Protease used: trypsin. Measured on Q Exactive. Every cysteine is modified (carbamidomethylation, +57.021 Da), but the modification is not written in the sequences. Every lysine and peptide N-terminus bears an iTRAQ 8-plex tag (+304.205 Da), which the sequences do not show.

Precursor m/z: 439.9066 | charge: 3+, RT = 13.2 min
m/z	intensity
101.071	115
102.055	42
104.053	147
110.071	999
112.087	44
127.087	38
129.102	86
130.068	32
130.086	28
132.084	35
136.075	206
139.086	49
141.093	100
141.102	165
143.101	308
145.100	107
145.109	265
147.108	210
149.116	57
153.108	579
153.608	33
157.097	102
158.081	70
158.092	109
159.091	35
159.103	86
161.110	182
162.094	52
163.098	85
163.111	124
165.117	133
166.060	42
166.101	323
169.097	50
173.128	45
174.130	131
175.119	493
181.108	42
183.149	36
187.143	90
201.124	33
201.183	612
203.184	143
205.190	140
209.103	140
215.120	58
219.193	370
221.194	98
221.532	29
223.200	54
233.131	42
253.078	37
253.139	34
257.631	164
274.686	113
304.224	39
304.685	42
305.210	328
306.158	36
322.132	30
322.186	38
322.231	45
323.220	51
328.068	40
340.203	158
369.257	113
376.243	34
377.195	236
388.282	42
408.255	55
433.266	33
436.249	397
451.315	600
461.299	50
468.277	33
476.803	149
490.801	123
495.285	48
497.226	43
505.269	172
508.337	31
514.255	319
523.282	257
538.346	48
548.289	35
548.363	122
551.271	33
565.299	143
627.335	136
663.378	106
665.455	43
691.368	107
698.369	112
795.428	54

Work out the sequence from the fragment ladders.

The precursor at m/z 439.9066 with charge 3+ has a neutral mass of 1316.698 Da.

y series, C-terminal end first, starting from the mass of water plus a proton (19.018):
y1 175.119: +156.101 = R
y2 306.158: +131.039 = M
y3 377.195: +71.037 = A
y4 514.255: +137.060 = H
y5 627.335: +113.080 = L/I
y6 698.369: +71.034 = A
y7 795.428: +97.059 = P
Subtract the last y ion from the whole peptide (MH+): 522.28 = a gap that could be A + M(+15.99), or M + S, after taking off the terminal +304.21

b ladder from the N-terminus, baseline proton = 1.007:
b1 436.249: +435.242 = M with the terminal +304.21
b2 523.282: +87.033 = S
b4 691.368: +168.086 = a gap that could be A + P

Matched peptide: MSPAIHAMR. Calculated mass: 1316.700 Da. Telling L from I takes more than these masses.

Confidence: secure, 99%
Fragment matches: {"y1": 175.119, "y2": 306.158, "y3": 377.195, "y4": 514.255, "y4(2+)": 257.631, "y5": 627.335, "y6": 698.369, "y7": 795.428, "b1": 436.249, "b2": 523.282, "b4": 691.368, "y1-NH3": 158.092, "y4-NH3": 497.226, "b2-H2O": 505.269, "a1": 408.255, "a2": 495.285, "a4": 663.378, "internal AIH": 322.186, "imm(M)": 104.053, "imm(H)": 110.071, "imm(R-NH3)": 112.087, "intact tag": 305.210}